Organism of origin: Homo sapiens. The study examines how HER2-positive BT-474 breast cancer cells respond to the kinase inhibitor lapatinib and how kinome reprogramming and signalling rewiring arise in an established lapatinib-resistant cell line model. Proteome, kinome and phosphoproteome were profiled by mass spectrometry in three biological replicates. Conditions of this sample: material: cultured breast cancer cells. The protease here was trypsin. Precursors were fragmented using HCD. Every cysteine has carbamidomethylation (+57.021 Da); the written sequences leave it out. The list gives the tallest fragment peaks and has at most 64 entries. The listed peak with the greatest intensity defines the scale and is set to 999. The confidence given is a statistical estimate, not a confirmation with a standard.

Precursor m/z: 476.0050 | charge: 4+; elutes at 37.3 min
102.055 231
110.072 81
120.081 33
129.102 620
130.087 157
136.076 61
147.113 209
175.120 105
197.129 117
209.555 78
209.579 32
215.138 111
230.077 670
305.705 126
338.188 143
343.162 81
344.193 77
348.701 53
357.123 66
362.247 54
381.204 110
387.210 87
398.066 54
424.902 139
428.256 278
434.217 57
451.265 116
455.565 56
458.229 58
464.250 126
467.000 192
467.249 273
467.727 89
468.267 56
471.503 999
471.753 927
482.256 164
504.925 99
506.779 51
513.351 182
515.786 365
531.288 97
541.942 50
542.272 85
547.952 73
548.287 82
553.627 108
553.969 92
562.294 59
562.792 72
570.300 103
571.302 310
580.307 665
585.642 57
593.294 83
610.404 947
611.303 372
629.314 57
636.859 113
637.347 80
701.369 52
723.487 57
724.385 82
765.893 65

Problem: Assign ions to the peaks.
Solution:
471.50	precursor-H2O 4+
471.75	precursor-NH3 4+
580.31	y9 2+
129.10	y1-H2O
611.30	b5-H2O
515.79	y8 2+
571.30	y9-H2O 2+
102.06	a1
147.11	y1
482.26	b4-H2O
130.09	y1-NH3
424.90	y10 3+
451.27	y7 2+
215.14	a2
553.63	y13 3+
724.39	b6-H2O
344.19	y8 3+
765.89	y12 2+
629.31	b5
585.64	b14 3+
701.37	y11 2+
506.78	y8-H2O 2+

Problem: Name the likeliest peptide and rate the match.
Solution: ELKEEIEEKNRENLK (0.99)

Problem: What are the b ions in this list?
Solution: b5 and b14.

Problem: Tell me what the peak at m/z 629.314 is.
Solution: The signal at m/z 629.314 is annotated b5: the first 5 residues (ELKEE), charge 1+.